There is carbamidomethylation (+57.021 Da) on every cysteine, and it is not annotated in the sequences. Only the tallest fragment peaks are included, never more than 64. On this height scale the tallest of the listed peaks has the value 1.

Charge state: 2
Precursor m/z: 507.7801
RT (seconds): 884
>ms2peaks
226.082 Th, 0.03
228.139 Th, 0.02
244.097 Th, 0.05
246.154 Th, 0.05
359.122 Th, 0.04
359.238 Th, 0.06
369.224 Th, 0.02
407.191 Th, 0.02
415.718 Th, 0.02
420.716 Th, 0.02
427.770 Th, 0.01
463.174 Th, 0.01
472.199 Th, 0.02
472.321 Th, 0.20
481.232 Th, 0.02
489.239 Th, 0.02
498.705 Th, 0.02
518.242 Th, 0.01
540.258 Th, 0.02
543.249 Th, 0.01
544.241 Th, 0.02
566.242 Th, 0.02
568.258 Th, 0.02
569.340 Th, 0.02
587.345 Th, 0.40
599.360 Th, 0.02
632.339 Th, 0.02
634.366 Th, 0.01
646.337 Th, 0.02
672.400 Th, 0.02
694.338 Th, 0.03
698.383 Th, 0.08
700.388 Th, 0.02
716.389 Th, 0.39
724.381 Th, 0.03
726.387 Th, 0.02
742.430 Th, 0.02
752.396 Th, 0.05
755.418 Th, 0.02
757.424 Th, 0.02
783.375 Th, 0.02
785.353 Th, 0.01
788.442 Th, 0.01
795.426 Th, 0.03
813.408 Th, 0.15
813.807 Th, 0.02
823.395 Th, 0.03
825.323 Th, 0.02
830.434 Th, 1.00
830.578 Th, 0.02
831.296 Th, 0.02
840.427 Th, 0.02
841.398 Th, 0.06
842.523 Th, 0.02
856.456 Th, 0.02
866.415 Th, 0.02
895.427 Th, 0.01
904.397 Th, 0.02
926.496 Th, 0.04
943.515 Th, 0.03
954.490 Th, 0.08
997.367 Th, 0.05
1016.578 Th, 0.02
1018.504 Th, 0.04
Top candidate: ALNEDLIAR 99%
PTMs: none | Chemical formula: C43H75N13O15 | Precursor mass error: -4.8 ppm | Bonds covered: 7 of 8 | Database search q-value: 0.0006 | Precursor neutral mass: 1013.546 Da | Stretches of unproven order: A8-R9
Ion assignments:
246.154,y2+
359.238,y3+
415.718,y7++
472.199,int. LNED
472.321,y4+
569.340,y5-H2O+
587.345,y5+
698.383,y6-H2O+
716.389,y6+
813.408,y7-NH3+
830.434,y7+
926.496,y8-NH3+
943.515,y8+

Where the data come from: The proteins had been digested by trypsin. The data come from timsTOF Pro.